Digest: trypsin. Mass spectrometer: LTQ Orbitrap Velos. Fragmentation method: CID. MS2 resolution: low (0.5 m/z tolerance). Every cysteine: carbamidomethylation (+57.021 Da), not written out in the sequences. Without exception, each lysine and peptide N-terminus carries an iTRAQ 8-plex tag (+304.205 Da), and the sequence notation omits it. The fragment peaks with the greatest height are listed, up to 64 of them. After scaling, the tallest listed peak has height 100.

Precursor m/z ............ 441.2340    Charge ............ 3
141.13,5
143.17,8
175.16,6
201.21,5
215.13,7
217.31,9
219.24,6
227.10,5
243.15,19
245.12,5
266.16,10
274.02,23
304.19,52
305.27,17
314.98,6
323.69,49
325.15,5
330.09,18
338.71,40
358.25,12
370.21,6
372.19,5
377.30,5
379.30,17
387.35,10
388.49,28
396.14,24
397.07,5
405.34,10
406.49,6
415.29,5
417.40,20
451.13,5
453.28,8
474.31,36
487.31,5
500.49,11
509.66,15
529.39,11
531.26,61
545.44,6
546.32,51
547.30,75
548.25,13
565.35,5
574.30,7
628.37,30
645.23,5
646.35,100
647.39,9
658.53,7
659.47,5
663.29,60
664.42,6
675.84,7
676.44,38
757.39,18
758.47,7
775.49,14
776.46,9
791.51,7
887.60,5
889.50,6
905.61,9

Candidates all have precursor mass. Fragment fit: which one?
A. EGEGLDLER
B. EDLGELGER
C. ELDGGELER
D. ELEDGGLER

ELEDGGLER, choice D. The number of matched b and y ions is 6 for A, 4 for B, 10 for C and 14 for D.

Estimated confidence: 99%
Assigned peaks: y1 at 175.16, y5++ at 266.16, y2 at 304.19, y6++ at 323.69, b3++ at 338.71, y7-H2O++ at 379.30, b4-H2O++ at 387.35, y7++ at 388.49, b4++ at 396.14, y3 at 417.40, b6++ at 453.28, y4 at 474.31, b7++ at 509.66, b2-H2O at 529.39, y5 at 531.26, b2 at 547.30, b2 13C at 548.25, b8-H2O++ at 565.35, b8++ at 574.30, y6 at 646.35, y6 13C at 647.39, b3 at 676.44, y7-H2O at 757.39, y7-H2O 13C at 758.47, y7 at 775.49, y7 13C at 776.46, b4 at 791.51, b6 at 905.61